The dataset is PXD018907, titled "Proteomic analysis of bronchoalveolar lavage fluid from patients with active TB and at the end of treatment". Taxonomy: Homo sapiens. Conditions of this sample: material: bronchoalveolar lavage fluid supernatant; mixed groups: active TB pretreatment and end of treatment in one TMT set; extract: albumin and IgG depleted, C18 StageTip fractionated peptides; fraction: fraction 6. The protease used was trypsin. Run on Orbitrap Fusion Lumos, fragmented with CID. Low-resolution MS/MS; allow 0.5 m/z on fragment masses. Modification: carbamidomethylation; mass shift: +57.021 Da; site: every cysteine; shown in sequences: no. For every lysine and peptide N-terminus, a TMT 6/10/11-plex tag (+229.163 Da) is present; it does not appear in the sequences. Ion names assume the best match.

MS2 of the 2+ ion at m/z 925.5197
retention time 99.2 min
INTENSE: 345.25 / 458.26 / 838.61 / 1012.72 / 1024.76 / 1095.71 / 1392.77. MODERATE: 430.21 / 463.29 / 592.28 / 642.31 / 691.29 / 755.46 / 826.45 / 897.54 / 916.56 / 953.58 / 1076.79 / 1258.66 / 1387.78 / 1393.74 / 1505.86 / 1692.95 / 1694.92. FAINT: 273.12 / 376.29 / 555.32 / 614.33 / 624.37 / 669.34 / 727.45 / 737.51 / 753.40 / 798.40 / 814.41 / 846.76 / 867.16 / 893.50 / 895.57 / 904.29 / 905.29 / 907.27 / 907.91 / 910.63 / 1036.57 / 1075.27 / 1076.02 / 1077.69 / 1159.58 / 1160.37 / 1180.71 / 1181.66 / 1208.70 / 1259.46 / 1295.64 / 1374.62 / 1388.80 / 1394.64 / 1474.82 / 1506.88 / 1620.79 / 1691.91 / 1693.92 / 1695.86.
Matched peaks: 376.29 -> y1 +K | 463.29 -> y2 +S | 592.28 -> y3 +E | 691.29 -> y4 +V | 838.61 -> y5 +F | 953.58 -> y6 +D | 1024.76 -> y7 +A | 1095.71 -> y8 +A | 1208.70 -> y9 +L | 1295.64 -> y10 +S | 1392.77 -> y11 +P | 1505.86 -> y12 +L | 753.40 -> y12++ | 345.25 -> b1 +D | 458.26 -> b2 +L | 555.32 -> b3 +P | 642.31 -> b4 +S | 755.46 -> b5 +L | 826.45 -> b6 +A | 897.54 -> b7 +A | 1012.72 -> b8 +D | 1159.58 -> b9 +F | 1258.66 -> b10 +V | 1387.78 -> b11 +E | 1474.82 -> b12 +S | 624.37 -> b4-H2O | 737.51 -> b5-H2O | 430.21 -> a2 | 614.33 -> a4 | 727.45 -> a5 | 916.56 -> prec-H2O++ | 1388.80 -> b11 isotope | 1393.74 -> y11 isotope | 1506.88 -> y12 isotope
Call: DLPSLAADFVESK [99%]
Formula: C78[13C]8H138N16[15N]2O26; Error: +0.5 ppm; Explained intensity: 80%; Bonds covered: 12 of 12; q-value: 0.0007; Protein match: Albumin (ALB, P02768); Observed mass: 1849.025 Da; Peptide ends: one end was not made by the enzyme